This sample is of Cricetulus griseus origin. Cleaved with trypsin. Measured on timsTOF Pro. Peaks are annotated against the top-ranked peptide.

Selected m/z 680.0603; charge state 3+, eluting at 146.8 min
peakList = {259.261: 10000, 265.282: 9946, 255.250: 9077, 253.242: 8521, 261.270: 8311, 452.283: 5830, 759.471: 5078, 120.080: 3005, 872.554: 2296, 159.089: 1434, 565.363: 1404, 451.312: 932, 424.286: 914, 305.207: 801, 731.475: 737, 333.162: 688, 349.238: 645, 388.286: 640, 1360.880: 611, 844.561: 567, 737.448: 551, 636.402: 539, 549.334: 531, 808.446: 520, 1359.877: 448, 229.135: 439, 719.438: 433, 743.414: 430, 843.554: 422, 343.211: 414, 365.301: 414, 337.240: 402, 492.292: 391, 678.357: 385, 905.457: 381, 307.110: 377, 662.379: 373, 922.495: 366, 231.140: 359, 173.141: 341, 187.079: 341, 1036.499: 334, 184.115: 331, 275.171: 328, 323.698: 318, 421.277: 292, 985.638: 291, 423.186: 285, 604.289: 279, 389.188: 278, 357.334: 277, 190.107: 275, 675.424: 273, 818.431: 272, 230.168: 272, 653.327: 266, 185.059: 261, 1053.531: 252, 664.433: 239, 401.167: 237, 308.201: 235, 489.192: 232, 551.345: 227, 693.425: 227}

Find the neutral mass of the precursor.
2037.159 Da, calculated as (m/z − 1.00728) × 3.

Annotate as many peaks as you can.
452.283: b1; 759.471: b4; 120.080: F immonium; 872.554: b5; 565.363: y2; 424.286: a1; 731.475: a4; 844.561: a5; 549.334: b2; 808.446: y4; 905.457: y5-NH3; 662.379: y3-NH3; 922.495: y5; 1036.499: y6-NH3; 421.277: internal PPLI; 985.638: b6; 1053.531: y6

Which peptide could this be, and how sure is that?
[TMTpro]-FPPLIIMNENNK[TMTpro]
Conf.: very strong, 99%

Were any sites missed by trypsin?
No, none.

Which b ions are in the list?
b1, b2, b4, b5 and b6.

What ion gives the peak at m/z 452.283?
The ion at m/z 452.283 is b1, corresponding to the first residue (F), charge 1+.

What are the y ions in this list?
y2, y4, y5 and y6.